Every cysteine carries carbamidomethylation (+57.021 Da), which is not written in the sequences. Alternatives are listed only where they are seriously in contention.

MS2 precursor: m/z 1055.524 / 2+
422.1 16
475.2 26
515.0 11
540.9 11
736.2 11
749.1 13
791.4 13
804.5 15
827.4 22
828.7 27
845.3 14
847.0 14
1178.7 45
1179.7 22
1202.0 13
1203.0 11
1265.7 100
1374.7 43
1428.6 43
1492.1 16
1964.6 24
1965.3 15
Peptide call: LPTAVSLYSPTDEQSVM[Oxidation]QK
How sure: 90%
Explained intensity: 60%; From protein: Protein piccolo (Pclo, Q9QYX7); Protein's organism: Mus musculus; Precursor neutral mass: 2109.033 Da; Order taken from the database: L1-L7, P10-E13, Q14-V16, M17-K19
Fragment matches:
422.1 → y3
736.2 → y6
827.4 → b8-18
845.3 → b8
1178.7 → y10
1179.7 → y10 isotope
1265.7 → y11
1374.7 → b13
1428.6 → y12

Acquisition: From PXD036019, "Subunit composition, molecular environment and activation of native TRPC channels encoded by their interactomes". Organisms in this study: Mus musculus and Rattus norvegicus. Sample conditions: material: brain plasma membrane-enriched fraction; genotype: wild type; extract: solubilised in ComplexioLyte CL-91. The proteins were cleaved with trypsin. Low-resolution MS/MS; allow 0.5 m/z on fragment masses.